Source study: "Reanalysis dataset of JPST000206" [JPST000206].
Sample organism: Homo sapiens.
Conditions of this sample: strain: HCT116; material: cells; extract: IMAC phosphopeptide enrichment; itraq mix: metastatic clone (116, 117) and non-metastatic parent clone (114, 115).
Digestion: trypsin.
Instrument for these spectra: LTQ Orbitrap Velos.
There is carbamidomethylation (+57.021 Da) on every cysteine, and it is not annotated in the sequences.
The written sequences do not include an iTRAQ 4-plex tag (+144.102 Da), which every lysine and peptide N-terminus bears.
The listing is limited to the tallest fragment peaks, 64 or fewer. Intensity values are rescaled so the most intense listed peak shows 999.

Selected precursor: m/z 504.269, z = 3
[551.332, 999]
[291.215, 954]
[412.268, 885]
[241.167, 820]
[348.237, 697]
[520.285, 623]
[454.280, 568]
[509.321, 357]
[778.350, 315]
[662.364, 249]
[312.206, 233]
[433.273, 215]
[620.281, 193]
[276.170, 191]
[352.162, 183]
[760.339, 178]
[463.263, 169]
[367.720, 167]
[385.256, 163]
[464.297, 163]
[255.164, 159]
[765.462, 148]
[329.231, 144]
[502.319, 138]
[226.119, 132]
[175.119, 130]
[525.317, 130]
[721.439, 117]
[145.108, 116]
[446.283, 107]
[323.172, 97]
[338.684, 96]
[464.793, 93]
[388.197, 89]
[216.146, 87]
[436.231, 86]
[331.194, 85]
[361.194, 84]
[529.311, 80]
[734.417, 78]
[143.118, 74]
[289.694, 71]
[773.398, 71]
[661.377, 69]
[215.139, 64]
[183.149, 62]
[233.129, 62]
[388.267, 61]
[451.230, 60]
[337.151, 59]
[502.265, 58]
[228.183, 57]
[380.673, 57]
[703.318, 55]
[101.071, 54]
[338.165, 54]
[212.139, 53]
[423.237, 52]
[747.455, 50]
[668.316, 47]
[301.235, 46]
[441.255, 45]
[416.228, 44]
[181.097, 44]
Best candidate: AIT[Phospho]PPQQPYK
Conf.: 99%
Modifications: phosphorylation on T3
Molecular formula: C61[13C]6H108N15[15N]2O20P
Bonds covered: 5 of 9
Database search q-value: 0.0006
Organism: Homo sapiens
Order taken from the database: T3-Q7
What each peak is: {"291.215": "y1", "454.280": "y2", "551.332": "y3", "276.170": "y3++", "216.146": "b1", "329.231": "b2", "661.377": "y4-H2O", "662.364": "y4-NH3", "412.268": "b3-H3PO4", "509.321": "b4-H3PO4", "301.235": "a2", "323.172": "int PPQ", "451.230": "int PPQQ", "101.071": "immonium Q", "145.108": "whole tag"}